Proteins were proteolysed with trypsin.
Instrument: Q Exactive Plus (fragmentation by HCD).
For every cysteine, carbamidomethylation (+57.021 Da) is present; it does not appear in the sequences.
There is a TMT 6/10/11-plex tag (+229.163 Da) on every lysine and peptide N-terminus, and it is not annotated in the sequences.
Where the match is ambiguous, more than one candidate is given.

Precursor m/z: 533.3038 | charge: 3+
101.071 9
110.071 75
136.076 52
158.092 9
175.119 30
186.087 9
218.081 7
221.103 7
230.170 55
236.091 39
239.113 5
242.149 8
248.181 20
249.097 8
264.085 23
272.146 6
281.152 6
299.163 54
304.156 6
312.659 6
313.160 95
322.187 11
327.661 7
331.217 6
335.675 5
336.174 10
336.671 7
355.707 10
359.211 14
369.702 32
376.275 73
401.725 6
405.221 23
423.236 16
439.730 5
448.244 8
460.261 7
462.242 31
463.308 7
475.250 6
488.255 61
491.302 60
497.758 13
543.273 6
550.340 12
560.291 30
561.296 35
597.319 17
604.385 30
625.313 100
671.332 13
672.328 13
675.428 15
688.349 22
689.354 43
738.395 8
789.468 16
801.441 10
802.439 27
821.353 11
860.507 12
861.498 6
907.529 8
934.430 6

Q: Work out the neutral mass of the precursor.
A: Mass (neutral) 1596.890 Da, computed as (m/z − 1.00728) × 3.

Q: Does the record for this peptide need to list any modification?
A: No, there is none to report.

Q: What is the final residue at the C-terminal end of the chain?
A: Residue: lysine (K).

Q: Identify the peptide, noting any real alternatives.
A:
1. EEHLANALDK	0.99

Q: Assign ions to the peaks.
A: 110.071 immonium H, 158.092 int. AN-CO, 186.087 int. AN, 230.170 tag ion, 304.156 b3-H2O 2+, 313.160 b3 2+, 322.187 int. HLA, 331.217 a1, 359.211 b1, 369.702 b4 2+, 376.275 y1, 405.221 b5 2+, 460.261 a2, 462.242 b6 2+, 488.255 b2, 491.302 y2, 497.758 b7 2+, 597.319 a3, 604.385 y3, 625.313 b3, 675.428 y4, 738.395 b4, 789.468 y5, 860.507 y6

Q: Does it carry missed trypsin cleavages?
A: Missed cleavages: none.

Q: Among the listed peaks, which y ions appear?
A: y1, y2, y3, y4, y5 and y6.

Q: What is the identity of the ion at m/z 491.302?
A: It is y2 at m/z 491.302: the last 2 residues (DK), charge 1+.